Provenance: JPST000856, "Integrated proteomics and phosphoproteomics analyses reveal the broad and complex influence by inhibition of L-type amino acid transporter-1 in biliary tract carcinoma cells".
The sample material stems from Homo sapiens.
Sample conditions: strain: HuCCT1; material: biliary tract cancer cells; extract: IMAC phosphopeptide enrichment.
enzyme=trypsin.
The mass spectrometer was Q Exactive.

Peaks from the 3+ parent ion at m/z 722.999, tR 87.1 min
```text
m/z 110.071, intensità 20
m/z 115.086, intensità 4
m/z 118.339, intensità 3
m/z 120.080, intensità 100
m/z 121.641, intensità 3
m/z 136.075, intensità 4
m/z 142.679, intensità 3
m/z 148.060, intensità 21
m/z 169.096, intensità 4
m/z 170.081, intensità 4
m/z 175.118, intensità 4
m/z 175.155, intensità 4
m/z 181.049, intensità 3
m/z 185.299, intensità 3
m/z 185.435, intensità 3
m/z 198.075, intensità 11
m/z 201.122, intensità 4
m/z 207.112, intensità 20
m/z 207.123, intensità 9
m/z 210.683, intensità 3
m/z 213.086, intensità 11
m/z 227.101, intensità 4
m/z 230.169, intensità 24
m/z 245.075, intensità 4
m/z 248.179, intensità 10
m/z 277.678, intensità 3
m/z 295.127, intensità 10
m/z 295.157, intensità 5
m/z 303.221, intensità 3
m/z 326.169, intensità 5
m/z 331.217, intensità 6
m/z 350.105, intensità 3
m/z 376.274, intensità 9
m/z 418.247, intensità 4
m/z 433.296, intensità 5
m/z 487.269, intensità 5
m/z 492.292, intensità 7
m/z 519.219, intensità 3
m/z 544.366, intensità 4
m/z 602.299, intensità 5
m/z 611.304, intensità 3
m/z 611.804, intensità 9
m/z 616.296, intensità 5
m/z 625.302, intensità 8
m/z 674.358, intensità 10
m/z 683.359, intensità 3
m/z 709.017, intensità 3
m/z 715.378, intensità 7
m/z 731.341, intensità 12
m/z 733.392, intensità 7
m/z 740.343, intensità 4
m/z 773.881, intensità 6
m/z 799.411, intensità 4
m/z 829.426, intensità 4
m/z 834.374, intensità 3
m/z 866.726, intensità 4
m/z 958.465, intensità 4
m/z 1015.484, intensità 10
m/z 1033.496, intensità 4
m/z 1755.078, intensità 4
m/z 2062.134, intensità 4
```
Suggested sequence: [TMT6plex]-TSS[Phospho]LDNEGPHPDLLSFE, fair; or [TMT6plex]-TSSLDNEGPHPDLLS[Phospho]FE, speculative
Protein match: Uncharacterized protein C1orf226 (C1orf226, A1L170); Observed mass: 2165.975 Da
Fragment annotation for the leading candidate: Imm-F (120.080), whole tag (230.169), y1 (148.060), Imm-H (110.071), b12-98^2 (731.341), PD internal (213.086), b8-98 (1015.484), y2 (295.127), b10-98^2 (625.302), b5-98 (715.378), b1 (331.217), b3-98 (487.269), PDL internal (326.169), b6-98 (829.426), b2 (418.247), b7-98 (958.465), LS internal (201.122), a1 (303.221)